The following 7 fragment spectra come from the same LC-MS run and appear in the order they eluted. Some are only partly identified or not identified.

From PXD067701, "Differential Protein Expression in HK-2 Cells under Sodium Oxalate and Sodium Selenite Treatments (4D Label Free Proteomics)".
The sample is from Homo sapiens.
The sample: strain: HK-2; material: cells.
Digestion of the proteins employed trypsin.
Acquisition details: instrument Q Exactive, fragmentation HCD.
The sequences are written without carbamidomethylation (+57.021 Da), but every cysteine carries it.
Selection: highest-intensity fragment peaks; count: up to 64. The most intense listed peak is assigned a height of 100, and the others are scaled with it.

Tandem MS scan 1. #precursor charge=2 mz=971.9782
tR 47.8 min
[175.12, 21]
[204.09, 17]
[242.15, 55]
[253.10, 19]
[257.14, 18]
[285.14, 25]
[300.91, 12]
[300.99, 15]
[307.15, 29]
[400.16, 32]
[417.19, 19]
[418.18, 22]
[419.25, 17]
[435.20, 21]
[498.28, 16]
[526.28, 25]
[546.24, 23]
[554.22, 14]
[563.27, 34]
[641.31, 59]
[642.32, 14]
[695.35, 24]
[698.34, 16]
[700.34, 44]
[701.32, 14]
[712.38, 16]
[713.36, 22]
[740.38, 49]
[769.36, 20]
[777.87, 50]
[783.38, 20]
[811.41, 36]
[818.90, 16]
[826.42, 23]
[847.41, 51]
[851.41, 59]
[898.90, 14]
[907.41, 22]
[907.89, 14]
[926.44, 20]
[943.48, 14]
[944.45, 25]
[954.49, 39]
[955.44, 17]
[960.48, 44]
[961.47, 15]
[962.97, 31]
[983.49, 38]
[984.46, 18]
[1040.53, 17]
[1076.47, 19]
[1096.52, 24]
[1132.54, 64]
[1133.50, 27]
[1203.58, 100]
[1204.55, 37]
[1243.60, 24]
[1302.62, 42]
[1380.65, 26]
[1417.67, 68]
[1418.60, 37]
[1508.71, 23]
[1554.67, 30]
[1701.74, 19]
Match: LQFHDVAGDIFHQQCK
ID confidence: 0.99
Elemental formula: C86H127N25O25S
Calculated mass: 1941.9156 Da
Error: +13.5 ppm
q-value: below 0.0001
Protein's organism: Homo sapiens
Fragment ions: 1203.58 (y10), 1417.67 (y12), 1132.54 (y9), 641.31 (b5), 851.41 (b8-NH3), 242.15 (b2), 777.87 (y13 2+), 740.38 (b6), 700.34 (y12-H2O 2+), 960.48 (y7), 1302.62 (y11), 811.41 (b7), 563.27 (y4), 400.16 (int. FHD), 962.97 (p-H2O 2+), 307.15 (y2), 1380.65 (b12), 285.14 (int. FH), 526.28 (b4), 1243.60 (b11), 1508.71 (b13), 546.24 (y4-NH3), 418.18 (y3-NH3), 435.20 (y3), 769.36 (y13-NH3 2+), 253.10 (int. HD), 417.19 (y3-H2O), 818.90 (b14 2+), 712.38 (a6), 898.90 (b15 2+)

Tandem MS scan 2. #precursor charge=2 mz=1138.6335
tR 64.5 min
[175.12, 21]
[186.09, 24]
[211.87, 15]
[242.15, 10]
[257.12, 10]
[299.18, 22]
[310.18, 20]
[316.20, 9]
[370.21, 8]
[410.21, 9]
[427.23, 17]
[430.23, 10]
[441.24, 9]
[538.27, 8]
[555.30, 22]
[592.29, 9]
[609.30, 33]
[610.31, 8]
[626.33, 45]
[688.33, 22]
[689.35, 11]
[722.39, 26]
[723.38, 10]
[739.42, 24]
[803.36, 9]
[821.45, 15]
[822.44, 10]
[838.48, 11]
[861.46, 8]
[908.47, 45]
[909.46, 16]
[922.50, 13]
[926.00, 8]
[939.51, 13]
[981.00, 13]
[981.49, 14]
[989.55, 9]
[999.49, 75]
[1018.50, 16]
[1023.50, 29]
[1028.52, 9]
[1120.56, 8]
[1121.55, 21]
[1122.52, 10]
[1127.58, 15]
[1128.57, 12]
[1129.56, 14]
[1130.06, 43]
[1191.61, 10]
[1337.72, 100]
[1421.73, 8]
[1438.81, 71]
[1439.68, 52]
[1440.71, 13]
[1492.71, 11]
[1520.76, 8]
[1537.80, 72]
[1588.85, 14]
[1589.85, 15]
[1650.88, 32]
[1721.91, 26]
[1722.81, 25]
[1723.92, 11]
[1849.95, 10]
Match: ANLQQAIVTPLKPVDNTYYK
ID confidence: 0.99
Elemental formula: C104H166N26O31
Calculated mass: 2275.2212 Da
Error: +13.7 ppm
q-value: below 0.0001
Protein's organism: Homo sapiens
Fragment ions: 1337.72 (y11), 999.49 (y8), 1537.80 (y13), 626.33 (b6), 609.30 (b6-NH3), 1650.88 (y14), 722.39 (b7-NH3), 739.42 (b7), 186.09 (b2), 688.33 (y5), 555.30 (b5), 299.18 (b3), 310.18 (y2), 427.23 (b4), 821.45 (b8-NH3), 1127.58 (y9), 981.49 (y8-H2O), 922.50 (b9-NH3), 939.51 (b9), 838.48 (b8), 242.15 (int. LQ), 257.12 (int. QQ), 803.36 (y6), 989.55 (y17 2+), 410.21 (b4-NH3), 538.27 (b5-NH3), 370.21 (int. LQQ), 1421.73 (y12-NH3)

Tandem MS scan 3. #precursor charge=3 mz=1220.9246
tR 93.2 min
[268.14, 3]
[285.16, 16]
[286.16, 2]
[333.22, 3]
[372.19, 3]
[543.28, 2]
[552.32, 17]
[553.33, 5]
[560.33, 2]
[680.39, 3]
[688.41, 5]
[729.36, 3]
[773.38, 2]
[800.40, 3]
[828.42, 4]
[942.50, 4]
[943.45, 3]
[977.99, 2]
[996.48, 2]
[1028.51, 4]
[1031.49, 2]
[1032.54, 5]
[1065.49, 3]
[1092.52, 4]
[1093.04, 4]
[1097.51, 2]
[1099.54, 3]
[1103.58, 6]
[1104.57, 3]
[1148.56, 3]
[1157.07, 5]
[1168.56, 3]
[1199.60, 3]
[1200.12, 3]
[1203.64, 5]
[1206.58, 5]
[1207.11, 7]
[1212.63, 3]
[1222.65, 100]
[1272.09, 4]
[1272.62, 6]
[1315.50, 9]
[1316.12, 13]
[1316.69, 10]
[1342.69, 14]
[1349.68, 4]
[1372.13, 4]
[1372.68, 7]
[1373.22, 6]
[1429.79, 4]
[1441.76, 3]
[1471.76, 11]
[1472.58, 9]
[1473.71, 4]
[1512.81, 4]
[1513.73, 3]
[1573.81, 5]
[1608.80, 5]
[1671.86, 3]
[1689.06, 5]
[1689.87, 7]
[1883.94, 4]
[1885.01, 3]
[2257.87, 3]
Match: NAVSGSECLLSMVEEGNPHHYFVATQDQNLSVK
ID confidence: 0.90
Elemental formula: C156H242N44O54S2
Calculated mass: 3659.6984 Da
Error: +14.6 ppm
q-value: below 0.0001
Protein's organism: Homo sapiens
Fragment ions: 285.16 (b3), 1103.58 (y10), 1157.07 (y20 2+), 688.41 (y6), 1206.58 (y21 2+), 1032.54 (y9), 1092.52 (y19 2+), 1883.94 (y16), 1272.09 (y22 2+), 372.19 (b4), 543.28 (y10-H2O 2+), 1031.49 (b10), 560.33 (y5)

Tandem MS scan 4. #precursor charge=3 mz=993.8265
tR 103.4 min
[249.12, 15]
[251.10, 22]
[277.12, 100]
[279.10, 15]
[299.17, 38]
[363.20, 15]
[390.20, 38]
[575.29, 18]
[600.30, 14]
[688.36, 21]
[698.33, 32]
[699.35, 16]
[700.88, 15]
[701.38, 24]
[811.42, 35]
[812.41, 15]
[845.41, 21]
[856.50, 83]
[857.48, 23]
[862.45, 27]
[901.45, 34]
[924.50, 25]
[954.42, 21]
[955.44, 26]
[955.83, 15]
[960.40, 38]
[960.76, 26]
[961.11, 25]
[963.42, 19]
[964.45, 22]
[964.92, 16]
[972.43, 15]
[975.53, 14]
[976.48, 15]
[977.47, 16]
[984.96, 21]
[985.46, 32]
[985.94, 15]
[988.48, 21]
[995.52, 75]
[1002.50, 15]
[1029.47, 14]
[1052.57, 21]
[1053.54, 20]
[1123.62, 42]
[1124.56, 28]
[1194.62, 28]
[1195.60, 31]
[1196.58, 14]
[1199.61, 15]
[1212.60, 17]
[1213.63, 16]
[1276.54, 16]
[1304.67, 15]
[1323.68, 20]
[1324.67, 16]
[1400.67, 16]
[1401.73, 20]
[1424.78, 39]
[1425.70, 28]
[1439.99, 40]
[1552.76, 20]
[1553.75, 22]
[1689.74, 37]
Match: DYPAHTEEDKQIQTEAAQLLTSFSEK
ID confidence: 0.90
Elemental formula: C129H199N33O48
Calculated mass: 2978.4145 Da
Error: +14.5 ppm
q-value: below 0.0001
Protein's organism: Homo sapiens
Fragment ions: 1123.62 (y10), 811.42 (y7), 698.33 (y6), 1194.62 (y11), 955.44 (b17-H2O 2+), 924.50 (y8), 251.10 (a2), 964.45 (b17 2+), 1553.75 (y14 M+1), 1052.57 (y9), 1323.68 (y12), 1552.76 (y14), 279.10 (b2)

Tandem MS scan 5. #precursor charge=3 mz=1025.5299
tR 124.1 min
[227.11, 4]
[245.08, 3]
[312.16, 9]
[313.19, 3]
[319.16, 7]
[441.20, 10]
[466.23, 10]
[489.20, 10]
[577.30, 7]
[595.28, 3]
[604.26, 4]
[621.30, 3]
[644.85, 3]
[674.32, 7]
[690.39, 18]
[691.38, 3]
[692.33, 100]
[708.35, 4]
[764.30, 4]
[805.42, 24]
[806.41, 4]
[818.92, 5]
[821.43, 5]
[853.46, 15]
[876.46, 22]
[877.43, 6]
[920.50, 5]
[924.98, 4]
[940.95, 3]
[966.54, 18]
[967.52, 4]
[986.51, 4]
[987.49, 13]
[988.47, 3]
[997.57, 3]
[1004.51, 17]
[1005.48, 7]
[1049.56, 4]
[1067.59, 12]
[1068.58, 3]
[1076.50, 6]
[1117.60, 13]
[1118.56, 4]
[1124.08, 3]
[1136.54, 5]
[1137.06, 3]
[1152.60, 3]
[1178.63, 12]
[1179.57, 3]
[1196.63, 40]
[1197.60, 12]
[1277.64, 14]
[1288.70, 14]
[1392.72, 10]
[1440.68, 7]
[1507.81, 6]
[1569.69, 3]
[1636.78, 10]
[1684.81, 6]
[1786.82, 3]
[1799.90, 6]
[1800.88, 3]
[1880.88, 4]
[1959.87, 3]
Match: EVAGTLSPHVETTFSTEPTGLVLSTVMDR
ID confidence: 0.60
Fragment ions: 1288.70 (y12), 821.43 (y7), 920.50 (y8), 708.35 (y6), 1118.56 (b22-H2O 2+), 604.26 (y5-NH3), 644.85 (y12 2+), 1786.82 (b17), 621.30 (y5)

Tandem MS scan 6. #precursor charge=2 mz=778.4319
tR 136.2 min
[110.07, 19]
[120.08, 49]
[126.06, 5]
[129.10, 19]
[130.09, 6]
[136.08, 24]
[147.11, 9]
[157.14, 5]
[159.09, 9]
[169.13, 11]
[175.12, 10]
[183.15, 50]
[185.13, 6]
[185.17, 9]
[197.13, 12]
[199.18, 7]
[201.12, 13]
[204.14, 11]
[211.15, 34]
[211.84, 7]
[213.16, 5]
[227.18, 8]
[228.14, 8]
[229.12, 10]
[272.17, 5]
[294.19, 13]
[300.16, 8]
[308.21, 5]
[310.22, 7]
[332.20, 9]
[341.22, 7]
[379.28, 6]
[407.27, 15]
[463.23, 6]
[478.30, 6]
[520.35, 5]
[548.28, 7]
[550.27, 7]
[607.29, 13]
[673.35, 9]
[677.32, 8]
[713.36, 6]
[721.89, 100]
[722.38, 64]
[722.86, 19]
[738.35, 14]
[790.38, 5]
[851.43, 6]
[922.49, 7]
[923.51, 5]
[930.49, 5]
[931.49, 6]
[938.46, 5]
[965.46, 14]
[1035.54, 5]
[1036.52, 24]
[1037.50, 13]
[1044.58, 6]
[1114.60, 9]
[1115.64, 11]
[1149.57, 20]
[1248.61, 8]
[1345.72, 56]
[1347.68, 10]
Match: LPPVLANLMGSMGAGK
ID confidence: 0.99
Elemental formula: C68H118N18O19S2
Calculated mass: 1554.8262 Da
Error: +14.8 ppm
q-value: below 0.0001
Protein's organism: Homo sapiens
Fragment ions: 721.89 (y15 2+), 1345.72 (y14), 183.15 (a2), 211.15 (b2), 1036.52 (y11), 1149.57 (y12), 129.10 (y1-H2O), 407.27 (b4), 965.46 (y10), 738.35 (y8), 607.29 (y7), 294.19 (int. PPV), 197.13 (int. PV), 204.14 (y2), 169.13 (int. PV-CO), 147.11 (y1), 673.35 (y14 2+), 185.17 (int. VL-CO), 332.20 (y4), 228.14 (int. NL), 550.27 (y6), 851.43 (y9), 713.36 (y15-NH3 2+), 478.30 (int. PPVLA), 463.23 (y5), 130.09 (y1-NH3), 185.13 (int. LA), 213.16 (int. VL), 157.14 (int. LA-CO), 520.35 (b5)

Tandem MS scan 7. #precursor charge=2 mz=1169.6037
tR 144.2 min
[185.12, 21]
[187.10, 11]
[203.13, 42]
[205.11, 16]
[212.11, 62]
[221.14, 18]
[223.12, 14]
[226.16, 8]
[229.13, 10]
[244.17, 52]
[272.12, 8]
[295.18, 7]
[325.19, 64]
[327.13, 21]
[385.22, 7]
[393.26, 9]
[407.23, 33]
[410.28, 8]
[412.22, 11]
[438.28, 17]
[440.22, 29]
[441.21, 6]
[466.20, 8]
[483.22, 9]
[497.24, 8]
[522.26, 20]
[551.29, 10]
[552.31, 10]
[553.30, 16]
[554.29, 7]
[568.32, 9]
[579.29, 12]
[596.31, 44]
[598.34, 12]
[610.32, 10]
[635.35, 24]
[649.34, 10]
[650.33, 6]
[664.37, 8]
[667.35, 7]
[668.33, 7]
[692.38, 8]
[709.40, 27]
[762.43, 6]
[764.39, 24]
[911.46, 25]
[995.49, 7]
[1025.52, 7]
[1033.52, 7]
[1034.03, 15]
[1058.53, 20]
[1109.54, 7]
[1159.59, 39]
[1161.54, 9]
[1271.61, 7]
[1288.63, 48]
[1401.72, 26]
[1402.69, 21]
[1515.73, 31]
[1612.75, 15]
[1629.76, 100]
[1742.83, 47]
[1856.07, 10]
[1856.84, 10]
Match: GVDPNLINNLETFFELDYPK
ID confidence: 0.99
Elemental formula: C108H160N24O34
Calculated mass: 2337.1529 Da
Error: +17.1 ppm
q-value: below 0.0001
Protein's organism: Homo sapiens
Fragment ions: 325.19 (int. PNL), 212.11 (int. PN), 244.17 (y2), 1288.63 (y10), 596.31 (b6), 1159.59 (y9), 407.23 (y3), 1515.73 (y12), 440.22 (int. DPNL), 709.40 (b7), 1401.72 (y11), 911.46 (y7), 764.39 (y6), 635.35 (y5), 327.13 (int. DPN), 1058.53 (y8), 522.26 (y4), 1034.03 (y17 2+), 1612.75 (y13-NH3), 579.29 (b6-NH3), 483.22 (b5), 466.20 (b5-NH3), 692.38 (b7-NH3), 272.12 (b3), 1025.52 (y17-NH3 2+), 1271.61 (y10-NH3), 1033.52 (b10-NH3)